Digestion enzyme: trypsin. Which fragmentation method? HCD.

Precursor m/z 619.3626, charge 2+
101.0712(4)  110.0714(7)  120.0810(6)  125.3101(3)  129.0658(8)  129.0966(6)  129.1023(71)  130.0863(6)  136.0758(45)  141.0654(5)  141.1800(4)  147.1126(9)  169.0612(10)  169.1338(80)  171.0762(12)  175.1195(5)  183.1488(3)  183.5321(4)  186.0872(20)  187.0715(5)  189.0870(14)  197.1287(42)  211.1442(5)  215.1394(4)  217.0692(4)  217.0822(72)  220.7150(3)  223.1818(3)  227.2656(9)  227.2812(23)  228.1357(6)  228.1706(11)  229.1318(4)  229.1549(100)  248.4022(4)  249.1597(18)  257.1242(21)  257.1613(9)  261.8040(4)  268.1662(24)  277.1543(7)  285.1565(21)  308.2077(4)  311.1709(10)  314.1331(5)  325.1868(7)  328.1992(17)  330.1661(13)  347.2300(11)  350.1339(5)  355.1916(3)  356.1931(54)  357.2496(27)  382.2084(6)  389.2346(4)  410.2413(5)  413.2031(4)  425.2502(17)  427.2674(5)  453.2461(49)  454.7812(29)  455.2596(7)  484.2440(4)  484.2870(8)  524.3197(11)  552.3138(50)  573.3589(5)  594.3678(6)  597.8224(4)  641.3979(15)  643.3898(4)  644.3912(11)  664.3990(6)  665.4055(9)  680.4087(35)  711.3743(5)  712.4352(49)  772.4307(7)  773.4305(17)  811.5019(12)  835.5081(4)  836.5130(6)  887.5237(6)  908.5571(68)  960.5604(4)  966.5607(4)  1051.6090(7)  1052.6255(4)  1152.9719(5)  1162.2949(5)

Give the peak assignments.
y2 +PL (229.15), y3 +K (357.25), y7 (641.40), y8 +A (712.44), y9 +V (811.50), y10 +P (908.56), y10 2+ (454.78), b2 +TD (217.08), b3 +I (330.17), b8 (711.37), y2-H2O (211.14), a2 (189.09), internal AGG (186.09), internal VAG (228.14), internal AGGA (257.12), internal PVA (268.17), internal VAGG (285.16), internal PVAG (325.19), internal PVAGG (382.21), internal PVAGGA (453.25)

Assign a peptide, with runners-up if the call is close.
1. TDIPVAGGAVKPL	0.99

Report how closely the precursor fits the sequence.
Error in ppm: +2.3 (calculated m/z 619.3612).

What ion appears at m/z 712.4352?
Ion: y8. m/z: 712.4352. Corresponds to the last 8 residues (AGGAVKPL), charge 1+.